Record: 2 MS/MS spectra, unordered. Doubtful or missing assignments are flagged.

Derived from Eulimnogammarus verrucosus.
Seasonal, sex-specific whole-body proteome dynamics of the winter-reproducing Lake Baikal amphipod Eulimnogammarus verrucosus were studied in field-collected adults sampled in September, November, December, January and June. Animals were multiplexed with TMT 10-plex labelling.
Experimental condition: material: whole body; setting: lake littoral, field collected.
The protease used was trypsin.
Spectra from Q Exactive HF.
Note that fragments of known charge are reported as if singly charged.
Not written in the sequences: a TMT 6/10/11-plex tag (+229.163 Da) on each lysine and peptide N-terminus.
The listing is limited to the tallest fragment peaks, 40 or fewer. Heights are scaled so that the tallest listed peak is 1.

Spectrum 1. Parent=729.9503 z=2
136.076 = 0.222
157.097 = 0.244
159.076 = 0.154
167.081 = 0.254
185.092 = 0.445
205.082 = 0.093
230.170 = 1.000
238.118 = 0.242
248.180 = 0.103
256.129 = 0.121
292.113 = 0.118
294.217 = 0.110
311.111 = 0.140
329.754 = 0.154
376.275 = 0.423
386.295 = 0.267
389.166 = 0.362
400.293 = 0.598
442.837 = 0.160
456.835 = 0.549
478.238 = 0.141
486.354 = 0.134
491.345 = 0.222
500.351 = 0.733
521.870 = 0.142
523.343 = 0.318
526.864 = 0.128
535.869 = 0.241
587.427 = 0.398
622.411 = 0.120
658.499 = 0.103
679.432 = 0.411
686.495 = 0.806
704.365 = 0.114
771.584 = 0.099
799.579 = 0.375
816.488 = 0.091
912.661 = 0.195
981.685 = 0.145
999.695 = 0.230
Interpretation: KVIISAPSAD
Posterior probability: 99%
Calculated mass: 1457.8859 Da
Matched intensity: 51%
Protein match: glyceraldehyde-3-phosphate dehydrogenase (phosphorylating) (Gapdh, A0A075E2F3)
Peptide ends: one end was not made by the enzyme
Labelled peaks: tag ion 230.170; b2+ 686.495; b5++ 500.351; b1+ 587.427; b3+ 799.579; y4+ 389.166; int. SAP-H2O 238.118; b6++ 535.869; b5+ 999.695; b5-H2O++ 491.345; b4+ 912.661; b5-H2O+ 981.685; b6-H2O++ 526.864; int. SAP 256.129; y3+ 292.113; a2+ 658.499; a3+ 771.584; y2+ 205.082

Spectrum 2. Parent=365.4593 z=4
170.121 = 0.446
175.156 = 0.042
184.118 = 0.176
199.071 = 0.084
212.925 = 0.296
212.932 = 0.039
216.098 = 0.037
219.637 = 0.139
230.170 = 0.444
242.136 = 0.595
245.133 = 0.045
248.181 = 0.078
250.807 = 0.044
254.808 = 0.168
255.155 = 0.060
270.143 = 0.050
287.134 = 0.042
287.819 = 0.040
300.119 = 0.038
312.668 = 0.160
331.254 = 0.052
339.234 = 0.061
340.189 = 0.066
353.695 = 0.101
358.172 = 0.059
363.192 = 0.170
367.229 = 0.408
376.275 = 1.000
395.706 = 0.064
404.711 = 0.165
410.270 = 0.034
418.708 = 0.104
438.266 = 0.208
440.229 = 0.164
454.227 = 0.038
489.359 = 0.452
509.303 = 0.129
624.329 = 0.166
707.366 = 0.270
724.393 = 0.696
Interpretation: HGDSVRNSK via the M+1 peak
Posterior probability: 80%
Lower-ranked matches: HGDSVRN[Deamidated]SK (prob. 10%)
The 1 Da shift has two readings: isotope or deamidation.
Protein match: Keratin, type II cytoskeletal 1 (KRT1, P04264)
Labelled peaks under the best match: y1+ 376.275; tag ion 230.170; b1+ 367.229; b5-H2O+ 707.366; b1++ 184.118; b5++ 363.192; a1+ 339.234; b3++ 270.143